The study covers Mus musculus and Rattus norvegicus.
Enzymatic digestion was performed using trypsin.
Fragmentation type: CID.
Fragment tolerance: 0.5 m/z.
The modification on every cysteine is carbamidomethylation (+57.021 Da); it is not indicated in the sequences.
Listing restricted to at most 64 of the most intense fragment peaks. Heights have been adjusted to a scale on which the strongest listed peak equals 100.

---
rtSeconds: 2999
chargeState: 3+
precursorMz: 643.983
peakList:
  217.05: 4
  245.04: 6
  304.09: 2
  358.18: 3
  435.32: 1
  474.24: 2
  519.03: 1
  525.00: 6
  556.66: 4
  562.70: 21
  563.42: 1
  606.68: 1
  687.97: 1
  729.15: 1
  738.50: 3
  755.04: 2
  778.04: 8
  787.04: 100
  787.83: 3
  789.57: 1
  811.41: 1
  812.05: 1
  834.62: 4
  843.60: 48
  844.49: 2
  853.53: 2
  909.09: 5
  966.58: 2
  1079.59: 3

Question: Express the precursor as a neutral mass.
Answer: 1928.927 Da [(m/z − 1.00728) × 3].

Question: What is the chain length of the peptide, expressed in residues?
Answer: Length: 17 residues.

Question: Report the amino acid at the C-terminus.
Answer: R, that is, arginine.

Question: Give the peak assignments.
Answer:
y13++	738.50
y14++ +P	787.04
y14+++	525.00
y15++ +L	843.60
y16++ +M	909.09
b2+ +IM	245.04
a2+	217.05
y15+++ or b10-H2O++	562.70

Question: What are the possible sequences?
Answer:
  IMLPTAM[Oxidation]HTEAEDVSLR (confidence 0.99)

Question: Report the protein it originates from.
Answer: Neurexin-2 (Nrxn2, E9Q7X7, Mus musculus), residues 743 to 759 (not unique: other genes encoding it, 1).

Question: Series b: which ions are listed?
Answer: b2.

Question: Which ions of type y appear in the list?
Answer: y13, y14, y15 and y16.